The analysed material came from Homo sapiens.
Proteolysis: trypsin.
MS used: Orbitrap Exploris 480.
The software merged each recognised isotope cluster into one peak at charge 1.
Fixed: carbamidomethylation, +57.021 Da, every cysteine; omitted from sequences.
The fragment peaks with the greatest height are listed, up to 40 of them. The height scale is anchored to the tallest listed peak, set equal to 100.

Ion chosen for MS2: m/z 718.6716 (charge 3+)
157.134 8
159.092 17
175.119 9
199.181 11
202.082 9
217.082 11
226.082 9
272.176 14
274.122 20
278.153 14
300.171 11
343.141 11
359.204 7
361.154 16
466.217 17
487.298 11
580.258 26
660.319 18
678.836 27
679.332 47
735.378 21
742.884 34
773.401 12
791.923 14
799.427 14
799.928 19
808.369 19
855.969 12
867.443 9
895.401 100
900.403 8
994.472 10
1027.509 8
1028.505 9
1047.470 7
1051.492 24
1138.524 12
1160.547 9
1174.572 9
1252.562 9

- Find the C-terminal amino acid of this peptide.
  Lysine, written K.

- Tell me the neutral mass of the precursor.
  2152.993 Da, from (m/z − 1.00728) × 3.

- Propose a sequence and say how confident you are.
  LCSLWLENSGVSEVNGMMK
Probability: 99%
Lower-ranked matches: none in contention

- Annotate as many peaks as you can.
  y2 (278.153); y4 (466.217); y5 (580.258); y6 (679.332); y7 (808.369); y8 (895.401); y9 (994.472); y10 (1051.492); y11 (1138.524); y12 (1252.562); b2 (274.122); b3 (361.154); b5 (660.319); b6 (773.401); b10 (1160.547); b3-H2O (343.141); int(NS) (202.082); int(SE) (217.082); int(LW-CO) (272.176); int(LW) (300.171); W immonium (159.092)

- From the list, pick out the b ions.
  b2, b3, b5, b6 and b10.

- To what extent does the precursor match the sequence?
  Calculated m/z 718.6725 implies an error of -1.2 ppm.